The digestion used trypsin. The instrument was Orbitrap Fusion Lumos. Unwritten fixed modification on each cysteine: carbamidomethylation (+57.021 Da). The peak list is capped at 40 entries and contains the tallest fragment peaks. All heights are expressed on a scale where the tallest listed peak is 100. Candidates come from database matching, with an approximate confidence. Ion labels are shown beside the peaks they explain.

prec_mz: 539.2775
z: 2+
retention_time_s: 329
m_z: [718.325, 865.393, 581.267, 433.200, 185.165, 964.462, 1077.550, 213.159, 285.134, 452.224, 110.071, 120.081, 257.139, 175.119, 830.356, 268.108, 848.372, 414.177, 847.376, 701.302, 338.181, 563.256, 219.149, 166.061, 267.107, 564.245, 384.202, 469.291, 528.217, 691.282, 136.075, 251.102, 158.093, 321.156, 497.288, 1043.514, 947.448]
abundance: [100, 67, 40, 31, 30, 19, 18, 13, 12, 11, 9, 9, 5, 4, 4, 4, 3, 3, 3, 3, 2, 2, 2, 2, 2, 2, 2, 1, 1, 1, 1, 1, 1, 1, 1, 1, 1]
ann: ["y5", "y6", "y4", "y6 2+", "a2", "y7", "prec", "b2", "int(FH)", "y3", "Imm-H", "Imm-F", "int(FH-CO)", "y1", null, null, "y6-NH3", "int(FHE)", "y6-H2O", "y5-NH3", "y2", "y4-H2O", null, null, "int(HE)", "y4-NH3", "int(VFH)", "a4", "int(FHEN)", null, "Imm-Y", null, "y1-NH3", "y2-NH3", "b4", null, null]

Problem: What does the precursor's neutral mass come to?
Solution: Applying (m/z − 1.00728) × 2 yields 1076.540 Da.

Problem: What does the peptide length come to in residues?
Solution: Its length is 8 residues.

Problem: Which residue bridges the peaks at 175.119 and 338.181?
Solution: The separation is 163.062, consistent with tyrosine (Y) at residue mass 163.063.

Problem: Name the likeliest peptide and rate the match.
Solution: LVFHENYR (almost certain, 99%)

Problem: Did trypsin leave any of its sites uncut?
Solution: No site was missed.

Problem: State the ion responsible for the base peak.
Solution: The identity of the m/z 718.325 peak is y5: the last 5 residues (HENYR), charge 1+.